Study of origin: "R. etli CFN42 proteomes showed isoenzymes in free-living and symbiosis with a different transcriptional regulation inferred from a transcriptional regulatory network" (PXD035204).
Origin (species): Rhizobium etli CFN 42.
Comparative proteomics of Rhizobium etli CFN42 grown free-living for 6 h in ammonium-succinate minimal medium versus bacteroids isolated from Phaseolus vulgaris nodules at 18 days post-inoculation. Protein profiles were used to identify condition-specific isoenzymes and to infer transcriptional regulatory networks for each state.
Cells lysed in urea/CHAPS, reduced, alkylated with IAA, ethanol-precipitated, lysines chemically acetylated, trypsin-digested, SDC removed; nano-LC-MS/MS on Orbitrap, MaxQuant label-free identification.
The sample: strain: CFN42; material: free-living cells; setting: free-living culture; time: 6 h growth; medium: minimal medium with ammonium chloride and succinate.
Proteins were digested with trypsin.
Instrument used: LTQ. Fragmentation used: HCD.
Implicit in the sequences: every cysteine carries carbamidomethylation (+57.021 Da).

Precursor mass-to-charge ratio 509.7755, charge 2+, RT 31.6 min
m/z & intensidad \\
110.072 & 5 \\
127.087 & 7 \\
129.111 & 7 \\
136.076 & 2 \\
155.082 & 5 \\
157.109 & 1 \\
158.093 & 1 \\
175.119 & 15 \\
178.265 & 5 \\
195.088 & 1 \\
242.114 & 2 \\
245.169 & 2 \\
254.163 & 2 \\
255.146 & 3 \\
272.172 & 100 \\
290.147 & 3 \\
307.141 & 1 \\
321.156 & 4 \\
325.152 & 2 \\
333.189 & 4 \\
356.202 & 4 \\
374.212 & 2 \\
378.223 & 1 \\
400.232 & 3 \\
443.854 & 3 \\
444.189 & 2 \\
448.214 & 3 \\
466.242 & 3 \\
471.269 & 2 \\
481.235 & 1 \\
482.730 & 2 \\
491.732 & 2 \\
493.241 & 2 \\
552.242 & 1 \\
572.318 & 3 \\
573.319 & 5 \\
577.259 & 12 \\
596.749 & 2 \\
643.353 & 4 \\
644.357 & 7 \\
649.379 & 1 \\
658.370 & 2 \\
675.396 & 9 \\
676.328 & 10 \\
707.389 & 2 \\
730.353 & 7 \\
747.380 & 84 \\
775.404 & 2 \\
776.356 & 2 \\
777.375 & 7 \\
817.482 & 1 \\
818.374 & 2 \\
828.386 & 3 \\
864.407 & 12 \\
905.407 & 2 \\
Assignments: [(272.17, "y2"), (747.38, "b6"), (175.12, "y1"), (730.35, "b6-NH3"), (255.15, "y2-NH3"), (254.16, "y2-H2O"), (242.11, "y4-H2O 2+"), (136.08, "imm Y"), (158.09, "y1-NH3"), (157.11, "y1-H2O")]
First choice: RVVYNDPR (confidence 0.65)
Neutral mass: 1017.536 Da
Likely interfering peptide: GPSTVEDASR (2+, m/z 509.74): b2 155.08, y3 333.19, y4 448.21, y5 577.26, y6 676.33, y7 777.38, y8 864.41